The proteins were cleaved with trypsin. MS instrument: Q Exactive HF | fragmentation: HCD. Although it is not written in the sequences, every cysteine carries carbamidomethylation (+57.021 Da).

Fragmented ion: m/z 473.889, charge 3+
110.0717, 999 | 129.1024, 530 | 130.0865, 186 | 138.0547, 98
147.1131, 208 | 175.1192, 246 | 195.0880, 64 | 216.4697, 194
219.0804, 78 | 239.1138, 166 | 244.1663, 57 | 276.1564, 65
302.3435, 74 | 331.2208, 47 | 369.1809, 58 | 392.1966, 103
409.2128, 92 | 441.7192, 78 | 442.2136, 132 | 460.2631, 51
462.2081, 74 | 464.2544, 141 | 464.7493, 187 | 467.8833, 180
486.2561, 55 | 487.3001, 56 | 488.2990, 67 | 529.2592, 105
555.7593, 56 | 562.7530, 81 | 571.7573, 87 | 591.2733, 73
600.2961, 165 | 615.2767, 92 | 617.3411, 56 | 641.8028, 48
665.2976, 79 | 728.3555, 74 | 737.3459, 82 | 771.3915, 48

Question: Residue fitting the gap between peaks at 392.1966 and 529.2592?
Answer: With a residue mass of 137.0589, histidine (H) matches the gap of 137.0626.

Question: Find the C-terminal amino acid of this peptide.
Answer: Lysine (K)

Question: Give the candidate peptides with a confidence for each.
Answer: HTASASQHAHGGMK, probability 0.99

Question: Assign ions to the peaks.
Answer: 110.0717: imm H | 129.1024: y_1-H2O | 130.0865: y_1-NH3 | 147.1131: y_1 | 195.0880: internal HG | 239.1138: b_2 | 369.1809: y_7^2 | 392.1966: y_4 | 467.8833: precursor-H2O^3 | 529.2592: y_5 | 555.7593: y_11^2 | 562.7530: b_12-H2O^2 | 571.7573: b_12^2 | 591.2733: y_12^2 | 600.2961: y_6 | 641.8028: y_13^2 | 665.2976: b_7-H2O | 737.3459: y_7